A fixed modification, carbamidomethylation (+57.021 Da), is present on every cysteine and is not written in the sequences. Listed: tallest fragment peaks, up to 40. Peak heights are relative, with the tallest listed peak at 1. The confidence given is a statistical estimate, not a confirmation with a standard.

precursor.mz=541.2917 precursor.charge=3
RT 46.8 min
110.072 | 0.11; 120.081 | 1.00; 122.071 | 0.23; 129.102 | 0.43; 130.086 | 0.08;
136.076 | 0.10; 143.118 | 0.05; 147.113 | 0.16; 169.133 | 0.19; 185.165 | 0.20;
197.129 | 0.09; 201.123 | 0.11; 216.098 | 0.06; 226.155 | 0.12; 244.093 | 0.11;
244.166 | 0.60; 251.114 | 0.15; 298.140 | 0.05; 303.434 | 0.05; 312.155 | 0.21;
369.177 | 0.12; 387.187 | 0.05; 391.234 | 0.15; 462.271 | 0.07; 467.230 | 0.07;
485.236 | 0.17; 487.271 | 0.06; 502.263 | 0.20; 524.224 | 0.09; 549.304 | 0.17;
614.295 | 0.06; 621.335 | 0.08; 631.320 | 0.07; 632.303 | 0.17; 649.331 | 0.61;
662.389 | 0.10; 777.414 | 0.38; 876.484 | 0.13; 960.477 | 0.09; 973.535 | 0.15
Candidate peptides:
- KATSNFPVDLSAFPK (firm, 99%)
PTMs: none; Chemical formula: C75H116N18O22; Calculated monoisotopic mass: 1620.8512 Da; Explained intensity: 79%; Backbone bonds with an ion: 10 of 14; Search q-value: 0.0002; Order not fixed by the main ion series: K1-N5
Fragment annotation:
120.081	imm(F)
129.102	y1-18
130.086	y1-17
147.113	y1
169.133	PV-28 internal
197.129	PV internal
201.123	LS internal
226.155	y2-18
244.166	y2
312.155	PVD internal
387.187	DLSA internal
391.234	y3
462.271	y4
485.236	b5-17
487.271	y9^2
502.263	b5
549.304	y5
621.335	a6
631.320	b6-18
632.303	b6-17
649.331	b6
662.389	y6
777.414	y7
876.484	y8
960.477	b9
973.535	y9

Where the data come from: The peptides result from digestion with trypsin. Instrument for these spectra: Q Exactive HF-X.